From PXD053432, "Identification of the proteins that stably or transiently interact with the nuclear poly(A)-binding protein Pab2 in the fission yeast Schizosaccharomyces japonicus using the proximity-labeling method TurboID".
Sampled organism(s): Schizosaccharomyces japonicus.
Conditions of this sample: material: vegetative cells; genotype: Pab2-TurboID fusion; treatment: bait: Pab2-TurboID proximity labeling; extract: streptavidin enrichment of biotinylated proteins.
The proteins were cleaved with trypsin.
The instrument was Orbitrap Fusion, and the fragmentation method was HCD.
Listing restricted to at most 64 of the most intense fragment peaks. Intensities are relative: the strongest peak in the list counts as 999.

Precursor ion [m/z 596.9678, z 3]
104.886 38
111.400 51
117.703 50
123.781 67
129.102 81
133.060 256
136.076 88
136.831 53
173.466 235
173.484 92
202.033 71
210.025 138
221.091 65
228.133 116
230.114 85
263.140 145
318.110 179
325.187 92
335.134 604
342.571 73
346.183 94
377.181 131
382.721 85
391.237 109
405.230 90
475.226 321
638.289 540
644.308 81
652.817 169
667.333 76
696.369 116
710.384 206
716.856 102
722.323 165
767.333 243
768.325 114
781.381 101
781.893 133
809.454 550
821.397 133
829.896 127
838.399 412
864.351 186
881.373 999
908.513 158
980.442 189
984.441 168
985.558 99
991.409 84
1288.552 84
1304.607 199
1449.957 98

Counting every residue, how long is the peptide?
Its length is 15 residues.

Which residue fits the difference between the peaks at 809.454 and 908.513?
gap=99.059; residue=valine (V); residue mass=99.068

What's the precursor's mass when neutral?
Neutral mass = 3 × (m/z − 1.00728) = 1787.882 Da.

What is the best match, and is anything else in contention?
INEKPQVVNEYENGR, 0.99

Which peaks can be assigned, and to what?
881.373 -> y7; 809.454 -> b7; 638.289 -> y5; 838.399 -> y14^2; 475.226 -> y4; 767.333 -> y6; 710.384 -> b6; 1304.607 -> y11; 980.442 -> y8; 864.351 -> y7-NH3; 652.817 -> y11^2; 908.513 -> b8; 829.896 -> y14-NH3^2; 228.133 -> b2; 716.856 -> y12^2; 781.381 -> y13^2; 346.183 -> y3; 325.187 -> internal PQV; 405.230 -> b7^2; 136.076 -> imm(Y); 644.308 -> y11-NH3^2

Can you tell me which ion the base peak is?
The ion y7 accounts for m/z 881.373: the last 7 residues (NEYENGR), charge 1+.

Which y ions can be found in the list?
y3, y4, y5, y6, y7, y8, y11, y12, y13 and y14.

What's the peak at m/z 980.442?
At m/z 980.442 the ion is y8, which denotes the last 8 residues (VNEYENGR), charge 1+.

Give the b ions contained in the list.
b2, b6, b7 and b8.